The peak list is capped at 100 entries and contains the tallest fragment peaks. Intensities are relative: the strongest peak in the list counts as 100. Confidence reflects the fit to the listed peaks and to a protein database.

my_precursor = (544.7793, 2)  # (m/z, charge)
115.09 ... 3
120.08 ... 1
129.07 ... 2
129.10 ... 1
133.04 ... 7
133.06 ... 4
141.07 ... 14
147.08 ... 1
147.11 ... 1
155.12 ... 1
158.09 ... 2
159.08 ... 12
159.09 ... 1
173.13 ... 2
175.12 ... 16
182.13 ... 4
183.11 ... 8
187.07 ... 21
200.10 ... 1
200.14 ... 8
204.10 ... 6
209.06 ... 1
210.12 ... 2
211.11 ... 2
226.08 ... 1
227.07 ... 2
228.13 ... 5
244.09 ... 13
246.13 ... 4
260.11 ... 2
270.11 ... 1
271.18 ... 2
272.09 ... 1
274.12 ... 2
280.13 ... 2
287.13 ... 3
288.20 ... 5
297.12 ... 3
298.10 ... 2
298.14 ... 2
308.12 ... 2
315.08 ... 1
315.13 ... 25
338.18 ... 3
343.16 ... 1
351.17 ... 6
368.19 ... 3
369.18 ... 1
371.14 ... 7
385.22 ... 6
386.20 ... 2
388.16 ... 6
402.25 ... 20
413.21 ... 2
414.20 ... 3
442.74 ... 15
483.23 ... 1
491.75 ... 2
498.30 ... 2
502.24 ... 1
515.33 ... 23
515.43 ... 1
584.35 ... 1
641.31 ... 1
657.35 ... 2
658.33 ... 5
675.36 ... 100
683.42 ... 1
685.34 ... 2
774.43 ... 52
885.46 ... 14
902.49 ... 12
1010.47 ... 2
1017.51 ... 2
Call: ADQVC(+57.02)INLR (0.99)
Mods: carbamidomethylation on C5 | Elemental formula: C44H77N15O15S | Mass error: -0.3 ppm | Matched intensity: 76% | Backbone bonds with an ion: 8 of 8 | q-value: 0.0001 | Stretches of unproven order: none
Ions assigned: 675.36 = y5; 774.43 = y6; 315.13 = b3; 515.33 = y4; 187.07 = b2; 402.25 = y3; 175.12 = y1; 885.46 = y7-NH3; 244.09 = internal DQ; 902.49 = y7; 159.08 = a2; 200.14 = internal QV-CO; 133.04 = Imm-C(cam); 388.16 = internal QVC(+57.02); 385.22 = y3-NH3; 228.13 = internal QV; 658.33 = y5-NH3; 288.20 = y2; 246.13 = internal C(+57.02)I-CO; 338.18 = y5++; 297.12 = b3-H2O; 287.13 = a3; 414.20 = b4; 260.11 = internal VC(+57.02); 298.10 = b3-NH3; 274.12 = internal C(+57.02)I; 1017.51 = y8; 498.30 = y4-NH3; 158.09 = y1-NH3; 386.20 = a4; 271.18 = y2-NH3; 343.16 = internal DQV

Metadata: The biological source of the sample is Homo sapiens. Recorded for this sample: material: urine; method: Orbitrap Exploris 480, FAIMS 3 compensation voltages, 180 min gradient. Enzyme: trypsin. The fragments were produced by HCD.